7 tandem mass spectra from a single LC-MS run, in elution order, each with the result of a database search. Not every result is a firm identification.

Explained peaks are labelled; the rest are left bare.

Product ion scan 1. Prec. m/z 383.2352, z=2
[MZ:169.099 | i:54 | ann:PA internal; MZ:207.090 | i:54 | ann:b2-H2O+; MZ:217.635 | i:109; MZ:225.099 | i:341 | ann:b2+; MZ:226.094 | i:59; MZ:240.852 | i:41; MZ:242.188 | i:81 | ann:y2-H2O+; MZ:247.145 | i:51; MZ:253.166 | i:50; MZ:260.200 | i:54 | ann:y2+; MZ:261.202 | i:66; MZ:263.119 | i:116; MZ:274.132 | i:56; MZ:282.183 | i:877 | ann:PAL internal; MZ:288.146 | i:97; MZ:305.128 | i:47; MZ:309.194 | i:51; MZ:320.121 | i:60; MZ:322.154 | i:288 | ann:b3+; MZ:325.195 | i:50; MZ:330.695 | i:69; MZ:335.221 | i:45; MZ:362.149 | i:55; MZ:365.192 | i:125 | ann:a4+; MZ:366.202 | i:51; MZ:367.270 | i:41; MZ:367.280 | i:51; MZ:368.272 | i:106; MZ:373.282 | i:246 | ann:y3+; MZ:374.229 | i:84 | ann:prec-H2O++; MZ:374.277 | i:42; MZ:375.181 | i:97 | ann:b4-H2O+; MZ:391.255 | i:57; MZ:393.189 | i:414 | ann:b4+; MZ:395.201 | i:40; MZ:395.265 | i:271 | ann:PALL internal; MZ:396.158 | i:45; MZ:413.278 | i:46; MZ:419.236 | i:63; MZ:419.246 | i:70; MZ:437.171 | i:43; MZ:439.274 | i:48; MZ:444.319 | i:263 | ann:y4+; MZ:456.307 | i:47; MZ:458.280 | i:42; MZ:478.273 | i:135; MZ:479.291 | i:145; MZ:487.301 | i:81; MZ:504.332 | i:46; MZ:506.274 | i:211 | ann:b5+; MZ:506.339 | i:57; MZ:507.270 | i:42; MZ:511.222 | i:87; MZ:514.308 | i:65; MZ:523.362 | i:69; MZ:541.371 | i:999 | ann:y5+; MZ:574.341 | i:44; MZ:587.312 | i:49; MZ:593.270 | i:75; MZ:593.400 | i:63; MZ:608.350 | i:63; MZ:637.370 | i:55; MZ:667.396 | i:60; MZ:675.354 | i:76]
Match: SHPALLK (prob. 0.85)
Elemental formula: C35H60N10O9
Bonds covered: 4 of 6
Neutral mass: 764.456 Da
Order not shown by the fragments: S1-H2, L6-K7

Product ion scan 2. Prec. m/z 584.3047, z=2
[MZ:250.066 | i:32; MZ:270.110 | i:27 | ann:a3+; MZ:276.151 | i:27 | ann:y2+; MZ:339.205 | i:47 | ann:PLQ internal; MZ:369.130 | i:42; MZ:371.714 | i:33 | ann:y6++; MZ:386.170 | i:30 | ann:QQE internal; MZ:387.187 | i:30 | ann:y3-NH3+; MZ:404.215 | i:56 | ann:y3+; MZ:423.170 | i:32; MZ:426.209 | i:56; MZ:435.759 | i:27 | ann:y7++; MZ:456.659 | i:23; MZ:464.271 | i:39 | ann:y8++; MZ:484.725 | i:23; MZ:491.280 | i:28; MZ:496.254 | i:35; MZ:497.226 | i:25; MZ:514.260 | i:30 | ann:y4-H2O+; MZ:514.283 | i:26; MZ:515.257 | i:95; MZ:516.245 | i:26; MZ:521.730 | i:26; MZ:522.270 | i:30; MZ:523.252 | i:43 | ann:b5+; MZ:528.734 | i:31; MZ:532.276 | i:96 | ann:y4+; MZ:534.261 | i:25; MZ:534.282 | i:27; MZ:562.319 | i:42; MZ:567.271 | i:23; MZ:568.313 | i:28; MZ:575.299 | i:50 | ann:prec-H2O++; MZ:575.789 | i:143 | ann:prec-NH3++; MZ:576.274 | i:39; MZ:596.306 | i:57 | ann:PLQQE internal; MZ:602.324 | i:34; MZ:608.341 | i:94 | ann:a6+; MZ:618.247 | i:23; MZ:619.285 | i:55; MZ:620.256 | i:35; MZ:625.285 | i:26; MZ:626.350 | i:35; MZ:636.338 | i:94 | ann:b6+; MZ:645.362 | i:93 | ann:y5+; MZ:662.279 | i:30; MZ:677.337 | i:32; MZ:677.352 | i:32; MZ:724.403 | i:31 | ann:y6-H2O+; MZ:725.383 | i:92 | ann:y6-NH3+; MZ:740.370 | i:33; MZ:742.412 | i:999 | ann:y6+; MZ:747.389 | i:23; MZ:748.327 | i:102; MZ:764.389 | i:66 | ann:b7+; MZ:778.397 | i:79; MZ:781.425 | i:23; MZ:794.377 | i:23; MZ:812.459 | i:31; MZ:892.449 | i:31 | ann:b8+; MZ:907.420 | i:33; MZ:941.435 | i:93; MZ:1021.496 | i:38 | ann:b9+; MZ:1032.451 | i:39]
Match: EE[Dehydrated]GKPLQQEK (prob. 0.45); E[Dehydrated]EGKPLQQEK (prob. 0.45)
The doubt is over which residue is modified.
Neutral mass: 1166.595 Da

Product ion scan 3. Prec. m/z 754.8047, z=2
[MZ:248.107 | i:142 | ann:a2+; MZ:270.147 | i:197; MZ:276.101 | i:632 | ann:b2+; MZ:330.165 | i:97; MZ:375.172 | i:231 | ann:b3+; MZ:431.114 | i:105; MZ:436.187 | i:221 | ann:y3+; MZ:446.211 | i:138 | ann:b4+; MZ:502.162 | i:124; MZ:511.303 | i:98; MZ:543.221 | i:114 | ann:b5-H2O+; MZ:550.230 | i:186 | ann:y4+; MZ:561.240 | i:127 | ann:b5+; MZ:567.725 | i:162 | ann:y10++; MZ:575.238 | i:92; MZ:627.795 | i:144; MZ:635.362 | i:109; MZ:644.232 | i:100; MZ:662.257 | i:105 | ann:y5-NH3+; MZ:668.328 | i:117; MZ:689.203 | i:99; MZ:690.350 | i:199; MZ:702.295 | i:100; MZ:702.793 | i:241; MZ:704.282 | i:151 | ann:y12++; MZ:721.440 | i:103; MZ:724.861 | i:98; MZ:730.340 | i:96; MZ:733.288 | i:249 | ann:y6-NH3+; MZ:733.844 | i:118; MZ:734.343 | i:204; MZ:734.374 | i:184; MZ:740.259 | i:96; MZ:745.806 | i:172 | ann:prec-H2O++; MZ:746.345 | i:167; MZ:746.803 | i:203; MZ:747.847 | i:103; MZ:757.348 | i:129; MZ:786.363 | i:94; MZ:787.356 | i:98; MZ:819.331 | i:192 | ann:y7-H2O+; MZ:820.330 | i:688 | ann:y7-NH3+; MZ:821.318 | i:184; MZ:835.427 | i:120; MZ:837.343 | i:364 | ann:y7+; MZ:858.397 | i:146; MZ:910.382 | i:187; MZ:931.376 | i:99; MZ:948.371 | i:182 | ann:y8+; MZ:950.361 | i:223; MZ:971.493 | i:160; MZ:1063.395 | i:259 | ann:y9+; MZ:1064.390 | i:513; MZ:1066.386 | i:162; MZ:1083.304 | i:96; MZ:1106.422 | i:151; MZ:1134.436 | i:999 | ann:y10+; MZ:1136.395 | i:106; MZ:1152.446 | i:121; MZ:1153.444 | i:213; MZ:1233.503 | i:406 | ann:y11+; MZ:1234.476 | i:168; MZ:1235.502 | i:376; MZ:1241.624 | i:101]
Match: TC[Propionamide]VADE[Dehydrated]SAENC[Propionamide]DK (prob. 0.55); TC[Propionamide]VADESAE[Dehydrated]NC[Propionamide]DK (prob. 0.15); TC[Propionamide]VADES[Dehydrated]AENC[Propionamide]DK (prob. 0.10)
The doubt is over which residue is modified.
Neutral mass: 1507.595 Da

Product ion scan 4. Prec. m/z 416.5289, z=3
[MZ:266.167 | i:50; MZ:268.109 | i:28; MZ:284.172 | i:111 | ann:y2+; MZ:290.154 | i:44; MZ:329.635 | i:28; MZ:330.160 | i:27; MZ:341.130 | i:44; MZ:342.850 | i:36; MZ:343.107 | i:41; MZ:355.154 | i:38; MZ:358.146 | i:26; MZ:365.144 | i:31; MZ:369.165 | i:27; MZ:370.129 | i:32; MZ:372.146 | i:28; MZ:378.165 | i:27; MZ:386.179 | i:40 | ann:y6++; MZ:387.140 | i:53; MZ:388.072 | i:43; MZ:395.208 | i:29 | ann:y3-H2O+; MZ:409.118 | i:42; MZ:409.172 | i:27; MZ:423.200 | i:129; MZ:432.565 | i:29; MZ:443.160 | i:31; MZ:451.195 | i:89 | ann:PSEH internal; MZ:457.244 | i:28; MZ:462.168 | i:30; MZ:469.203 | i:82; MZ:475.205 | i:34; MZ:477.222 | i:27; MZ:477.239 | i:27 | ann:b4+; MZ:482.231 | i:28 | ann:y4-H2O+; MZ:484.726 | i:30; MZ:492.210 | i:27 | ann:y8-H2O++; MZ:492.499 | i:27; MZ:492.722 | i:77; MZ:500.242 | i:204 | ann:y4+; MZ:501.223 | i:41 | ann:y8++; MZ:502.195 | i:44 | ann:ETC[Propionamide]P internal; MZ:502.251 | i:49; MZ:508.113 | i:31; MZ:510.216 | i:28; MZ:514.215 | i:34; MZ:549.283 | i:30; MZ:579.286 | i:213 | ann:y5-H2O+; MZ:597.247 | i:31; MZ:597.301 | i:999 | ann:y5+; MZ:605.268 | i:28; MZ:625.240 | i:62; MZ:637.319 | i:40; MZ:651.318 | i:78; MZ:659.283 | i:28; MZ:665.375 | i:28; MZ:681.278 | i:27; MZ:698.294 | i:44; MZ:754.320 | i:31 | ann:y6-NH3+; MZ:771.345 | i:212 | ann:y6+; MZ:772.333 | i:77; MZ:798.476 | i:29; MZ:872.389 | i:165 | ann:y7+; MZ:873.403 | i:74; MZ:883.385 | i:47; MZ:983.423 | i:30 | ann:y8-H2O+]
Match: FVETC[Propionamide]PSEHK (prob. 0.99)
Elemental formula: C54H82N14O18S
Bonds covered: 6 of 9
Neutral mass: 1246.565 Da
Order not shown by the fragments: F1-V2, S7-E8, H9-K10

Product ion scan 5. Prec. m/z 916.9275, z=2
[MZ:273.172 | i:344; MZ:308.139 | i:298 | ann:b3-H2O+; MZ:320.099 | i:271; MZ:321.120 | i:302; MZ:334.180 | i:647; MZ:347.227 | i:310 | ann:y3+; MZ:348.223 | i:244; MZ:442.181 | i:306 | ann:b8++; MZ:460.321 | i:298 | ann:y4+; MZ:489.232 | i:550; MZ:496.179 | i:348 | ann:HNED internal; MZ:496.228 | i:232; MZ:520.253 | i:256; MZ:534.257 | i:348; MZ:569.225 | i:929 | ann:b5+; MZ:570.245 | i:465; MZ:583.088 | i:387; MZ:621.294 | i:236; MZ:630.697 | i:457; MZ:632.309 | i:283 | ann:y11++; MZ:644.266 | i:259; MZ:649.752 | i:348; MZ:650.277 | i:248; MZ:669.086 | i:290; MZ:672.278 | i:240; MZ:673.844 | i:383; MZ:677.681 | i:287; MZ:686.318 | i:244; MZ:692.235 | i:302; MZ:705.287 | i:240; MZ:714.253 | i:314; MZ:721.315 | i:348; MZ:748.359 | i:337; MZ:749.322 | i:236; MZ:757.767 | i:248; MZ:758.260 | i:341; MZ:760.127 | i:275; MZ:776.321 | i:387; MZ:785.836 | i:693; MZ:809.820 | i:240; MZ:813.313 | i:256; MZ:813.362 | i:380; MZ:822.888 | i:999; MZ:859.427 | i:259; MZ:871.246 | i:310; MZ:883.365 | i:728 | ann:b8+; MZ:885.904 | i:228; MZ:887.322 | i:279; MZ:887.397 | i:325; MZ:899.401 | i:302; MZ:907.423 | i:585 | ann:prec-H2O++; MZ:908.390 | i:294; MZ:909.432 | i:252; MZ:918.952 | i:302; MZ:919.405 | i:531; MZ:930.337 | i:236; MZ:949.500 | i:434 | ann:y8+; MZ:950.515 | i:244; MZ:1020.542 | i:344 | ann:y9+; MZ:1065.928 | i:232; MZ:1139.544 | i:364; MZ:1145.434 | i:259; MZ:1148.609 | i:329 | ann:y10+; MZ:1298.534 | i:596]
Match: STHNEDQASC[Propionamide]EVLTVK with an M+1 precursor (prob. 0.35); STHN[Deamidated]EDQASC[Propionamide]EVLTVK (prob. 0.15)
Neutral mass: 1831.840 Da (M+1 peak)

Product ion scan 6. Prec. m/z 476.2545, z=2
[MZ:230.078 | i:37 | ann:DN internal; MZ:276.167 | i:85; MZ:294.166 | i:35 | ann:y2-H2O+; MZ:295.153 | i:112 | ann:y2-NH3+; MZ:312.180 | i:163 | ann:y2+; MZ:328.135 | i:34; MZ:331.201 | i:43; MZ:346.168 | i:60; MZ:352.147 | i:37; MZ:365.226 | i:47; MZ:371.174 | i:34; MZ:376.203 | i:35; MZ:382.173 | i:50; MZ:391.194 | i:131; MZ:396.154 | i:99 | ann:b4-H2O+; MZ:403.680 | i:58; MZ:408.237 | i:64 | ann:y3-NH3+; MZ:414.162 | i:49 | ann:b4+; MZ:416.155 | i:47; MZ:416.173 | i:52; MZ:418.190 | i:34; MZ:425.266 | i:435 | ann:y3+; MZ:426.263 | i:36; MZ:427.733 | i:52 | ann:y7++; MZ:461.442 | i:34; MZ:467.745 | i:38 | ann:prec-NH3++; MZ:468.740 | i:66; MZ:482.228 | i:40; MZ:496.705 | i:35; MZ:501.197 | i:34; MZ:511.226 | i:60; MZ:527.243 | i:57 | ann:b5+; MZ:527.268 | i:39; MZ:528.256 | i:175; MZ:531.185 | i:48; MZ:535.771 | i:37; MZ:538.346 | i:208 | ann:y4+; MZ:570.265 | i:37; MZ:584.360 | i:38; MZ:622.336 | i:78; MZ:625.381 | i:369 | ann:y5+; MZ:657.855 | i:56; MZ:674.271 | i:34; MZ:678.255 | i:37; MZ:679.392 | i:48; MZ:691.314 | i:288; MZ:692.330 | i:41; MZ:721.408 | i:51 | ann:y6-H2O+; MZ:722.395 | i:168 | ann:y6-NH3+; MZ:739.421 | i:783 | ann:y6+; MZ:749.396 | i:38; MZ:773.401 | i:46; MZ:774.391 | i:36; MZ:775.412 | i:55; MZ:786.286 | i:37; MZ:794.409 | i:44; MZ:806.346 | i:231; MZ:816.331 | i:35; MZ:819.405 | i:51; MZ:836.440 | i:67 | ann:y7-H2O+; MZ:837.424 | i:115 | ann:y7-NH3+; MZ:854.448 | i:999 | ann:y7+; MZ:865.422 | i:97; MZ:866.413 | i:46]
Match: PDNSILHR (prob. 0.99)
Elemental formula: C40H66N14O13
Bonds covered: 6 of 7
Neutral mass: 950.494 Da
Order not shown by the fragments: H7-R8

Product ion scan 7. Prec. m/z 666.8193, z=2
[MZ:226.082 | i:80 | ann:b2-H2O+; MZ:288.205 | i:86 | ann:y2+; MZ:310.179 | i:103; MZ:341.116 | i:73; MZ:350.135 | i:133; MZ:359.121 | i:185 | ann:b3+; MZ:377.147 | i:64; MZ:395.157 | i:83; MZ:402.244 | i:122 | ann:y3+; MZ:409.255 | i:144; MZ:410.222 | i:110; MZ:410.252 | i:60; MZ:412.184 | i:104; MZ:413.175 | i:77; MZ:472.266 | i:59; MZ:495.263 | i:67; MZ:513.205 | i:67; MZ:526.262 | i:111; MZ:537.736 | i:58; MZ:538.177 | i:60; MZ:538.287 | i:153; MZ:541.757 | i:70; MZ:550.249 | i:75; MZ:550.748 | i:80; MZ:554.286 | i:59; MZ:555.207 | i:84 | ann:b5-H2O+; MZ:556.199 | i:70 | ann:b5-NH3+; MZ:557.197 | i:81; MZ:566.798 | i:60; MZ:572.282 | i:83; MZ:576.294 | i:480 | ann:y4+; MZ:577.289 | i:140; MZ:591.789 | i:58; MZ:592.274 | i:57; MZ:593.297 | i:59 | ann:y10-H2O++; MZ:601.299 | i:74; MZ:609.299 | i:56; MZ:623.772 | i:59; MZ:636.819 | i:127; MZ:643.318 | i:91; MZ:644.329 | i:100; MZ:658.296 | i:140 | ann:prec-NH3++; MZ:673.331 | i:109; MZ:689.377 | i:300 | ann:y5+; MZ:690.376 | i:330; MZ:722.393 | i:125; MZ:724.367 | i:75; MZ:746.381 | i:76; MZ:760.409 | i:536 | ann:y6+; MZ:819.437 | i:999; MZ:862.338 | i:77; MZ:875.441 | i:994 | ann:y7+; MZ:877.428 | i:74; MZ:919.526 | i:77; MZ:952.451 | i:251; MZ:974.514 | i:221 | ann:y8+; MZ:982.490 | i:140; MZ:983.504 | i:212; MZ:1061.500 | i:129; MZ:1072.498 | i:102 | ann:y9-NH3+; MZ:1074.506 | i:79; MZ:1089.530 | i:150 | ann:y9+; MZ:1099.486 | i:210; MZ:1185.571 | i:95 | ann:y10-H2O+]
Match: ENDVDALC[Propionamide]NLR (prob. 0.99)
Elemental formula: C53H89N17O21S
Bonds covered: 8 of 10
Neutral mass: 1331.624 Da
Order not shown by the fragments: E1-N2, L10-R11

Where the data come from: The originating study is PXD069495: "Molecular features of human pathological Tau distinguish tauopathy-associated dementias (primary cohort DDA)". The sample comes from Homo sapiens. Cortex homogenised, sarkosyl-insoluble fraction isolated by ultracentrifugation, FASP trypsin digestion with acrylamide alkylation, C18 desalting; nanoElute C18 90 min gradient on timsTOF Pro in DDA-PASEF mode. The protease used was trypsin. The peptides were measured on timsTOF Pro.